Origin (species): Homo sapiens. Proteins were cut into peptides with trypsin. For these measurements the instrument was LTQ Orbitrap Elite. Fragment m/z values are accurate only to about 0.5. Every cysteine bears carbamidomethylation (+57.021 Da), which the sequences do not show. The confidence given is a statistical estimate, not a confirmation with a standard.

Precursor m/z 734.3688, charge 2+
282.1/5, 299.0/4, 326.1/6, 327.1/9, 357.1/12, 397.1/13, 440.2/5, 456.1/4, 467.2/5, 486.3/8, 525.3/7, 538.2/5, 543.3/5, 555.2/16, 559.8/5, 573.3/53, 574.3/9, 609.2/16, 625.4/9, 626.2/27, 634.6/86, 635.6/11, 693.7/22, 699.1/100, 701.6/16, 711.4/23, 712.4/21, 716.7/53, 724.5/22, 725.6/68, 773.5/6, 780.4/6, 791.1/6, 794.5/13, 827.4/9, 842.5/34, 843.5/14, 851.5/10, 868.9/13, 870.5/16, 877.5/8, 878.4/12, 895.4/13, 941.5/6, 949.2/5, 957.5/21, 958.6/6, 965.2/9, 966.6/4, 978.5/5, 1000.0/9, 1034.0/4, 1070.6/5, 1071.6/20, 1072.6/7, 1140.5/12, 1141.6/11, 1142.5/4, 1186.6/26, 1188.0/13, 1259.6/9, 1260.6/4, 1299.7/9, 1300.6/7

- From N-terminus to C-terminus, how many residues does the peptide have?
  A total of 14 residues.

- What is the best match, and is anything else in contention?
  APLDNDIGVSEATR(+10) (secure, 99%)

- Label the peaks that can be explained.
  357.1: y3+; 486.3: y4+; 573.3: y5+; 842.5: y8+; 957.5: y9+; 1071.6: y10+; 1186.6: y11+; 1299.7: y12+; 699.1: y13++; 282.1: b3+; 397.1: b4+; 626.2: b6+; 895.4: b9+; 555.2: y5-H2O+; 609.2: b6-NH3+; 877.5: b9-H2O+; 878.4: b9-NH3+; 711.4: y7-H2O+ or a7+; 725.6: parent-H2O++; 574.3: y5+ 13C; 843.5: y8+ 13C; 958.6: y9+ 13C; 1072.6: y10+ 13C; 1300.6: y12+ 13C

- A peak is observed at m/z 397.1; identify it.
  m/z 397.1, ion b4+, the first 4 residues (APLD), charge 1+.